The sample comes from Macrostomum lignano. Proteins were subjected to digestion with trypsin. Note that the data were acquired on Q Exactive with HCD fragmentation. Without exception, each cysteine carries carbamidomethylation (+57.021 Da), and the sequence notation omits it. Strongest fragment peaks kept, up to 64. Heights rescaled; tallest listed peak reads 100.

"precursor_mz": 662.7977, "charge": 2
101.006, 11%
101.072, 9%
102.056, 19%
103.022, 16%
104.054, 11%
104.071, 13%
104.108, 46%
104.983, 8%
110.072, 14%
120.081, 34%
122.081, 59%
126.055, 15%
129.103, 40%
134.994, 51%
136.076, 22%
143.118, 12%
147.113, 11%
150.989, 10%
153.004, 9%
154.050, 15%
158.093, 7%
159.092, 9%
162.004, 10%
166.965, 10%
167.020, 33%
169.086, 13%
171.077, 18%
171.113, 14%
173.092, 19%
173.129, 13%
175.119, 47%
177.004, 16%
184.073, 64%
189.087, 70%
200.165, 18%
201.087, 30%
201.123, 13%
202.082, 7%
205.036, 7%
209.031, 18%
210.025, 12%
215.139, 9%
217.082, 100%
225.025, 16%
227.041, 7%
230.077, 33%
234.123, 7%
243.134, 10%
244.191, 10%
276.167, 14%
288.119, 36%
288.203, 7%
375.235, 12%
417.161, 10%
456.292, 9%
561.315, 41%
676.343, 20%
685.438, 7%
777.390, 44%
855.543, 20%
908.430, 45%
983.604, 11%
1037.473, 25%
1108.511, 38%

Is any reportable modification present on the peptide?
Modifications to report: none.

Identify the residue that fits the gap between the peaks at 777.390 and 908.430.
Observed difference: 131.040. Matching residue: methionine (M). Residue mass: 131.040.

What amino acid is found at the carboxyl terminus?
R (arginine).

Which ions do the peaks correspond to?
imm E 102.056, imm M 104.054, y1-17 158.093, imm W 159.092, y1 175.119, a2 189.087, b2 217.082, y2 276.167, b3 288.119, y3 375.235, b4 417.161, y4 561.315, y5 676.343, y6 777.390, y7 908.430, y8 1037.473, y9 1108.511

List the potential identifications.
SEAEMTDWVTR, confident, 99%

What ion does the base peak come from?
The peak at m/z 217.082 is assigned to b2, which represents the first 2 residues (SE), charge 1+.

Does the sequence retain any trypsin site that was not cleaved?
No site was missed.

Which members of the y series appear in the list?
y1, y2, y3, y4, y5, y6, y7, y8 and y9.

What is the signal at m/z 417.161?
m/z 417.161: b4, the first 4 residues (SEAE), charge 1+.